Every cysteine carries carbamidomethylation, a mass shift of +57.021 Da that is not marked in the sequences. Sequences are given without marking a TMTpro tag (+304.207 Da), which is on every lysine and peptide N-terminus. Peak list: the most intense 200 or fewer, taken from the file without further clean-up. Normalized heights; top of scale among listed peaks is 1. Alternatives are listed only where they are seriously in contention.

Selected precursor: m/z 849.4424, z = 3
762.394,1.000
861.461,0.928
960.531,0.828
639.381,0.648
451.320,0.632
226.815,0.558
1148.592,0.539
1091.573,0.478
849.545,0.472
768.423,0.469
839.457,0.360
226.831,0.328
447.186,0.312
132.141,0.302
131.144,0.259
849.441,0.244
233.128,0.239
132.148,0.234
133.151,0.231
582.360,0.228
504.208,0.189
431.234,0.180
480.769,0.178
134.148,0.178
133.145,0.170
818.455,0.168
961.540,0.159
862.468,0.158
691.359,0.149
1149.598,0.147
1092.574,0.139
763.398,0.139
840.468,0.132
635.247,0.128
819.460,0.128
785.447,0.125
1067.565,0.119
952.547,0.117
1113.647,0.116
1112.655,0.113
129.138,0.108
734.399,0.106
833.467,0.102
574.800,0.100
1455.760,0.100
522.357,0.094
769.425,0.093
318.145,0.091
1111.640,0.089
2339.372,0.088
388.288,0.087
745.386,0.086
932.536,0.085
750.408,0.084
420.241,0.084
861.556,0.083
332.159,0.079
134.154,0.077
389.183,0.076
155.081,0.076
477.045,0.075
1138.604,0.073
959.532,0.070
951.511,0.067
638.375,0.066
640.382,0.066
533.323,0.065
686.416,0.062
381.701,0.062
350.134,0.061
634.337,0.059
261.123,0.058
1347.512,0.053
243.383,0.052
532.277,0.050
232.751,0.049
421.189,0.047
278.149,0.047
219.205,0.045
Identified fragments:
mz,ion
451.320,y1
582.360,y2
639.381,y3
768.423,y4
839.457,y5
952.547,y6
1067.565,y7
1138.604,y8
420.241,b1
634.337,b3
691.359,b4
762.394,b5
861.461,b6
960.531,b7
1091.573,b8
1148.592,b9
750.408,y4-H2O
734.399,a5
833.467,a6
932.536,a7
849.441,parent³⁺
155.081,int. GP
233.128,int. PY-CO
261.123,int. PY
318.145,int. GPY
332.159,int. PYA
350.134,int. YAD
389.183,int. GPYA
447.186,int. PYAD
129.138,reporter ion
131.144,reporter ion
132.141,reporter ion
132.148,reporter ion
133.145,reporter ion
133.151,reporter ion
134.148,reporter ion
134.154,reporter ion
640.382,y3+i
763.398,b5+i
769.425,y4+i
840.468,y5+i
862.468,b6+i
961.540,b7+i
1092.574,b8+i
1149.598,b9+i
Top hit: DS[+27.9949]VGAVVMGPYADLAEGMK (90%)
Calculated monoisotopic mass: 2545.3053 Da
Share of listed intensity explained: 72%
Cleavages seen: 16 of 18
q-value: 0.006
Order not fixed by the main ion series: S2-V3, P10-Y11

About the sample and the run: Proteolytic enzyme: trypsin. Spectrometer: Orbitrap Fusion Lumos.